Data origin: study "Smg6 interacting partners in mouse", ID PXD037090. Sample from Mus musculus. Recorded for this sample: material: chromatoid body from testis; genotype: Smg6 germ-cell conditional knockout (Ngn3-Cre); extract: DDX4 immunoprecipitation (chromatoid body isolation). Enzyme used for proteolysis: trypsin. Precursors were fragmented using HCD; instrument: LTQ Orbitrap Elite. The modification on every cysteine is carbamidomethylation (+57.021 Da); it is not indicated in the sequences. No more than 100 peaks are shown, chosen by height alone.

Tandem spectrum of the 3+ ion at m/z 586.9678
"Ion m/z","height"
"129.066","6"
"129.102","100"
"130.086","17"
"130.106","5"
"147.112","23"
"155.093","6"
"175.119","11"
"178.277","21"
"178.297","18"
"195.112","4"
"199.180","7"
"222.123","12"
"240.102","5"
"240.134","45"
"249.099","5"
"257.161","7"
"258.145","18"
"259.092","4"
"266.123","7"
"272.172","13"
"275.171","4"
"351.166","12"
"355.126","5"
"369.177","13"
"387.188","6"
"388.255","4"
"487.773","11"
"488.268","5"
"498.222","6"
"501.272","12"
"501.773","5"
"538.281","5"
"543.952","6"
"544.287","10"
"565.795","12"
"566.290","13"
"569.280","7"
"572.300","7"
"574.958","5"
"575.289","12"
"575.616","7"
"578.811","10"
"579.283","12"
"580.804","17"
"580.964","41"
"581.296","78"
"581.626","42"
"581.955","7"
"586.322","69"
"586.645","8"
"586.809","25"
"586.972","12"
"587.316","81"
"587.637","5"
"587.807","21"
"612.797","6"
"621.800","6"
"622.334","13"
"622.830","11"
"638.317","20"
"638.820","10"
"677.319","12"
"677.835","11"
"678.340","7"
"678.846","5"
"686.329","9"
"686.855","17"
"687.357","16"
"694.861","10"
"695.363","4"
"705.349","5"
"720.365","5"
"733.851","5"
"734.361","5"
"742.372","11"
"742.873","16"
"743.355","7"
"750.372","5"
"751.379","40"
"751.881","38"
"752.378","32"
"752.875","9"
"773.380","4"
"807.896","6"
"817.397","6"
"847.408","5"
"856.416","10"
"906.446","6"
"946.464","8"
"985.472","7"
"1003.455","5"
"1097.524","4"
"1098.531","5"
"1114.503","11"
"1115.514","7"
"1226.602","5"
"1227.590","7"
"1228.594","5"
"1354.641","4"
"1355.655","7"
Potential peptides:
1. EKEELEQREAELQK (99%)
Mods: none | Calculated monoisotopic mass: 1757.8796 Da | Precursor error: +1.1 ppm | Explained intensity: 51% | From protein: Eukaryotic translation initiation factor 3 subunit A (Eif3a, P23116) | Taxon: Mus musculus | Order taken from the database: Q7-A10
Explained peaks:
129.102	y1-18
581.296	parent-17^3
240.134	b2-18
581.626	parent-17^3+i
580.964	parent-18^3
751.379	y12^2
751.881	y12^2+i
752.378	y12^2+2i
147.112	y1
258.145	b2
686.855	y11^2
130.086	y1-17
742.873	b12^2
687.357	y11^2+i
622.334	y10^2
369.177	b3-18
501.272	y8^2
677.319	b11-18^2
565.795	y9^2
742.372	y12-18^2
544.287	y13^3+i
752.875	y12^2+3i
686.329	b11^2
581.955	parent-17^3+2i
257.161	y2-18
387.188	b3
612.797	b10-18^2
621.800	b10^2
543.952	y13^3
498.222	b4-18
734.361	b12-17^2
733.851	b12-18^2
501.773	y8^2+i
130.106	y1-18+i
275.171	y2
388.255	y3
259.092	int. EE